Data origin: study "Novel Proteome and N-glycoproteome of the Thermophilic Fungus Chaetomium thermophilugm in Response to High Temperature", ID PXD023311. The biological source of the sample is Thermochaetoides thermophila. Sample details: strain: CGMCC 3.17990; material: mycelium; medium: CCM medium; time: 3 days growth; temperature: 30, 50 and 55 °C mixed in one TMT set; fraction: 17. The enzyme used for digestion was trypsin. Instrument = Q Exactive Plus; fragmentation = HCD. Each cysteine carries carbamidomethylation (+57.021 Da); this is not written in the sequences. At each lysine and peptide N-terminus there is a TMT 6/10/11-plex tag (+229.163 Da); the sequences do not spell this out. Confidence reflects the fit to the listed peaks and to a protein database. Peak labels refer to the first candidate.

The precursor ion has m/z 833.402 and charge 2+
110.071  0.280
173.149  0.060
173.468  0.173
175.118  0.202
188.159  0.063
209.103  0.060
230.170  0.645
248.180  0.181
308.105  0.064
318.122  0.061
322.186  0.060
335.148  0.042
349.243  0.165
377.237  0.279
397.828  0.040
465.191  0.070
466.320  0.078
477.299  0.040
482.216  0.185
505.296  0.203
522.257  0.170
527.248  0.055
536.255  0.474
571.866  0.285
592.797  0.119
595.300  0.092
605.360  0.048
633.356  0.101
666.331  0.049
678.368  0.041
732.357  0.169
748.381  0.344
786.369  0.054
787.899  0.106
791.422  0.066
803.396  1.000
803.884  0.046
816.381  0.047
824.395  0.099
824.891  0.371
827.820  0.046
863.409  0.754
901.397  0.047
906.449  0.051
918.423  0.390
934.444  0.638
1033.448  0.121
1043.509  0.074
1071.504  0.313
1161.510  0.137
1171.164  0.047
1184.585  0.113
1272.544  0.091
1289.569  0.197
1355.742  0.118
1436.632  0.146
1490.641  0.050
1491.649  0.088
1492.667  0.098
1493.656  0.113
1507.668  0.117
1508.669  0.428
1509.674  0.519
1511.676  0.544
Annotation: 803.396 -> y6, 863.409 -> b5, 230.170 -> tag ion, 934.444 -> b6, 536.255 -> b7²⁺, 918.423 -> y7, 824.891 -> prec-NH3²⁺, 748.381 -> b4, 1071.504 -> b7, 110.071 -> H immonium, 377.237 -> b1, 505.296 -> b2, 175.118 -> y1, 1289.569 -> y10, 482.216 -> y3, 732.357 -> y5, 349.243 -> a1, 1161.510 -> y9, 1033.448 -> y8, 592.797 -> b8²⁺, 1184.585 -> b8, 633.356 -> b3, 824.395 -> prec-H2O²⁺, 595.300 -> y4, 1272.544 -> y10-NH3, 1043.509 -> a7, 465.191 -> y3-NH3, 308.105 -> int FC, 318.122 -> y2-NH3, 209.103 -> int AH, 322.186 -> int AHI, 527.248 -> b7-H2O²⁺, 786.369 -> y6-NH3, 906.449 -> a6, 666.331 -> b9²⁺, 605.360 -> a3, 901.397 -> y7-NH3, 335.148 -> y2, 477.299 -> a2
Plausible peptides: {"FQQDDAHIFCR": "99%"}
Modifications: only the fixed ones | Molecular formula: C70[13C]4H109N20[15N]O21S | Explained intensity: 69% | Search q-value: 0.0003 | From protein: threonine--tRNA ligase (CTHT_0048800, G0SB41) | Order not fixed by the main ion series: none